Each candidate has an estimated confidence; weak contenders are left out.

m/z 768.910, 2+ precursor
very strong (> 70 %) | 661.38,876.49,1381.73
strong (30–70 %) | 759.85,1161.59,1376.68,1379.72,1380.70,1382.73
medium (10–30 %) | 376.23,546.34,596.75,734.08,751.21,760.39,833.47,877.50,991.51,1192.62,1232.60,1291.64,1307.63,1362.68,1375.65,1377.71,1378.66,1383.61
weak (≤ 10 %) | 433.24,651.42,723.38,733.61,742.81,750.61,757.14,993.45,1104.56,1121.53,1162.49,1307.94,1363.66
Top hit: [TMTpro]-AGLDTAC[Carbamidomethyl]QAVAR
Certainty: almost certain, 99%
Molecular formula: C57[13C]7H110N18[15N]2O21S | Calculated monoisotopic mass: 1535.8051 Da | Share of listed intensity explained: 44% | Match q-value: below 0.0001 | Order taken from the database: T5-A6
Peak labels: 876.49 (y8) | 991.51 (y9) | 1161.59 (y11) | 376.23 (b1) | 433.24 (b2) | 546.34 (b3) | 661.38 (b4) | 833.47 (b6) | 993.45 (b7) | 1121.53 (b8) | 1192.62 (b9) | 1291.64 (b10) | 1362.68 (b11) | 759.85 (precursor-H2O²⁺) | 877.50 (y8 iso1) | 1162.49 (y11 iso1) | 1363.66 (b11 iso1)

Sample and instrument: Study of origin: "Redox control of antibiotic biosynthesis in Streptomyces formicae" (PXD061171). Organism: Streptomyces formicae. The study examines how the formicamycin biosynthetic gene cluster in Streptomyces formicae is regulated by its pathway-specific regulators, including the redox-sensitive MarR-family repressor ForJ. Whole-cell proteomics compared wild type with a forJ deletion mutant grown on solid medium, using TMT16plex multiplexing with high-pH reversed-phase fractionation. The sample: material: whole-cell biomass; medium: SFM agar; time: 5 days growth. The proteins were cleaved with trypsin. Note that the data were acquired on Orbitrap Eclipse with CID fragmentation. Fragment m/z values are accurate only to about 0.5.